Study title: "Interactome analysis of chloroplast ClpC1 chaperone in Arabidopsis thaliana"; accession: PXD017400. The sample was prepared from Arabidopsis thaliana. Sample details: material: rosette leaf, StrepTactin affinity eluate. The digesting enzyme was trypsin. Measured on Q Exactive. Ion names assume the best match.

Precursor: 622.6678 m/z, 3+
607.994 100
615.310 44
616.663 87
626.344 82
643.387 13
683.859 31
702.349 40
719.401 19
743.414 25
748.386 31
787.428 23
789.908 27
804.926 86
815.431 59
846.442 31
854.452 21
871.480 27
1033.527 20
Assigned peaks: b5 at 615.310; parent-H2O^3 at 616.663; y10^2 at 626.344; y11^2 at 683.859; b6 at 702.349; y6-NH3 at 743.414; y12^2 at 748.386; b13^2 at 789.908; y13^2 at 804.926; b7 at 815.431; b14^2 at 846.442; y7-NH3 at 871.480
Possible identities: {"TRLEDSIYQNTTRLR": 0.99}
Chemical formula: C78H132N26O27 | Calculated monoisotopic mass: 1864.9755 Da | Matched intensity: 74% | Bond coverage: 8 of 14 | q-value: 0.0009 | Precursor neutral mass: 1864.982 Da